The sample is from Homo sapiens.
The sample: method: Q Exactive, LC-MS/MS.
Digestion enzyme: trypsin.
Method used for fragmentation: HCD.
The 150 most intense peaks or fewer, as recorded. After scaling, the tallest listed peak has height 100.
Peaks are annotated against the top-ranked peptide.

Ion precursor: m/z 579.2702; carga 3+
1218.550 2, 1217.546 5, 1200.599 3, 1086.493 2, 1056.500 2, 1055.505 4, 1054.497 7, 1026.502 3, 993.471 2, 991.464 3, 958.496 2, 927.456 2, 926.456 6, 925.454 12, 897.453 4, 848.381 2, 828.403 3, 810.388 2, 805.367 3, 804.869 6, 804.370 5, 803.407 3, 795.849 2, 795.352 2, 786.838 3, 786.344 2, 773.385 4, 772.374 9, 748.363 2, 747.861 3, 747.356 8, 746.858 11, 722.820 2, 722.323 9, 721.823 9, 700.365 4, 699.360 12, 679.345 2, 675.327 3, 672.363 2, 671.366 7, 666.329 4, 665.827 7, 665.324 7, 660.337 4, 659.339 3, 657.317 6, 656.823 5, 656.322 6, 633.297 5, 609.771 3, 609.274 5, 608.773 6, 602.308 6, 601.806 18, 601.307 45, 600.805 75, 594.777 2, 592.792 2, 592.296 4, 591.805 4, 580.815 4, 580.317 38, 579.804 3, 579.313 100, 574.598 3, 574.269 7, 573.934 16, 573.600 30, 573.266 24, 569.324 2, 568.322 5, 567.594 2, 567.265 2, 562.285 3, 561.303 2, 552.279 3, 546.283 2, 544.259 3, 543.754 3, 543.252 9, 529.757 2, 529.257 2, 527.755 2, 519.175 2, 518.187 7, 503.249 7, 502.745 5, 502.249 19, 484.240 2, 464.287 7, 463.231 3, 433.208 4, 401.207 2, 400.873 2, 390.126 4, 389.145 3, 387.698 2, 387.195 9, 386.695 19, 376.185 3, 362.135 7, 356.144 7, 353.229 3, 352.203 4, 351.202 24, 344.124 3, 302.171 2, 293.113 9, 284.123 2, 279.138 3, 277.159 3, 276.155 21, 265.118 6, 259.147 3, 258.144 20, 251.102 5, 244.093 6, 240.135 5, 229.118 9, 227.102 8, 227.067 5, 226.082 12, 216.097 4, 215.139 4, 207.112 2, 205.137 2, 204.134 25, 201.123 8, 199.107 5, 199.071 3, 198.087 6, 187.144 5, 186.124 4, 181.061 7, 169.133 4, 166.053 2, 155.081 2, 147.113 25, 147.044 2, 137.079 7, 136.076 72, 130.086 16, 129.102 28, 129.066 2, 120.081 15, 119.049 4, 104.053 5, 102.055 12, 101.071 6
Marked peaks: 147.113: y1 +K, 276.155: y2 +E, 502.249: y4 +PE, 848.381: y7 +SQM, 552.279: y9++ +VR, 1200.599: y10 +P, 600.805: y10++, 665.324: y11++ +E, 746.858: y12++ +Y, 804.370: y13++ +D, 244.093: b2 +QD, 795.352: b13++, 129.102: y1-H2O, 130.086: y1-NH3, 258.144: y2-H2O, 484.240: y4-H2O, 591.805: y10-H2O++, 592.296: y10-NH3++, 656.322: y11-H2O++, 226.082: b2-H2O, 227.067: b2-NH3, 389.145: b3-H2O, 390.126: b3-NH3, 518.187: b4-H2O, 519.175: b4-NH3, 1086.493: b9-NH3, 543.252: b9-H2O++, 608.773: b10-H2O++, 721.823: b12-H2O++, 786.344: b13-H2O++, 786.838: b13-NH3++, 101.071: a1, 216.097: a2, 573.266: precursor-H2O+++, 199.107: int(EP-CO), 227.102: int(EP), 265.118: int(YE-CO), 293.113: int(YE), 353.229: int(PVR), 356.144: int(PEE), 568.322: int(PVRSQ), 699.360: int(PVRSQM), 102.055: E immonium, 104.053: M immonium, 136.076: Y immonium, 137.079: Y immonium isotope, 259.147: y2-H2O isotope, 277.159: y2 isotope, 503.249: y4 isotope, 543.754: b9-H2O++ isotope, 544.259: b9-H2O++ 2nd isotope, 569.324: int(PVRSQ) isotope, 573.600: precursor-H2O+++ isotope, 573.934: precursor-H2O+++ 2nd isotope, 574.269: precursor-H2O+++ 3rd isotope, 592.792: y10-NH3++ isotope, 601.307: y10++ isotope, 601.806: y10++ 2nd isotope, 602.308: y10++ 3rd isotope, 609.274: b10-H2O++ isotope, 609.771: b10-H2O++ 2nd isotope, 656.823: y11-H2O++ isotope, 665.827: y11++ isotope, 666.329: y11++ 2nd isotope, 700.365: int(PVRSQM) isotope, 722.323: b12-H2O++ isotope, 722.820: b12-H2O++ 2nd isotope, 747.356: y12++ isotope, 747.861: y12++ 2nd isotope, 748.363: y12++ 3rd isotope, 795.849: b13++ isotope, 804.869: y13++ isotope, 805.367: y13++ 2nd isotope
Likeliest peptide: QDYEPVRSQMPEEK (very high, 99%)
Modified residues: none | Elemental formula: C73H114N20O27S | Precursor error: +0.3 ppm | Matched intensity: 59% | Backbone bonds with an ion: 9 of 13 | Source protein: Plasma membrane calcium-transporting ATPase 2 (ATP2B2, Q01814) | Protein positions: 582-595 | Species: Homo sapiens | Order not fixed by the main ion series: V6-R7, S8-M10, P11-E12